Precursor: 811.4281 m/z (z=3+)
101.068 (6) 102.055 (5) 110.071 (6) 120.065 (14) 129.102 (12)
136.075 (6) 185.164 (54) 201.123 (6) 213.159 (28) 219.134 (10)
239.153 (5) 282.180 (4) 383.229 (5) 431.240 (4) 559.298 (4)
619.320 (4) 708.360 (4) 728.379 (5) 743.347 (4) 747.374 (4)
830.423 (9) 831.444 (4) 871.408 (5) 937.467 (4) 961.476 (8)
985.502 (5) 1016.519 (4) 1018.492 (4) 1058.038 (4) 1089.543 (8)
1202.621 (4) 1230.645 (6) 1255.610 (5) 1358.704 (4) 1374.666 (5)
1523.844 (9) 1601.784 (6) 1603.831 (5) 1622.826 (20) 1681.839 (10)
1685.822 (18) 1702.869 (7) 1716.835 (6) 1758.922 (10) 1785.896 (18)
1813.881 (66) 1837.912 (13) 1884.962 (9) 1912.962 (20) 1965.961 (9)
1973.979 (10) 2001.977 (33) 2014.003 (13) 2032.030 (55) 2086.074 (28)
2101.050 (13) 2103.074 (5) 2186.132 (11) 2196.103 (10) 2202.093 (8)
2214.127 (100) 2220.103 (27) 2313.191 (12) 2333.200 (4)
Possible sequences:
* VLSTPPHVQVGDIQMRPTEQVT (confidence 0.99)
Modifications: none; Calculated mass: 2431.2529 Da; Precursor mass error: +3.9 ppm; Intensity explained: 59%; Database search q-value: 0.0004; Measured neutral mass: 2431.262 Da
Explained peaks:
y1-H2O 102.06
immonium H 110.07
y1 120.07
a2 185.16
y2-H2O 201.12
b2 213.16
y2 219.13
b3-H2O 282.18
b4-H2O 383.23
PPHV internal 431.24
PPHVQ internal 559.30
y7 830.42
y8 961.48
y18^2 1016.52
y19-H2O^2 1058.04
y9 1089.54
y10 1202.62
b12 1230.65
y12 1374.67
y14 1601.78
b16 1758.92
y16 1837.91
y18-H2O 2014.00
y18 2032.03
b19 2086.07
a20 2186.13
b20-H2O 2196.10
y20-H2O 2202.09
b20 2214.13
y20 2220.10
b21 2313.19
y21 2333.20

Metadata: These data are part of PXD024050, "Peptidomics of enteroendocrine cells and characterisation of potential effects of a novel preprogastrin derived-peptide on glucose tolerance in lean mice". This sample is of Mus musculus origin. The peptides were measured without protease digestion. The experiment used Q Exactive as its mass spectrometer.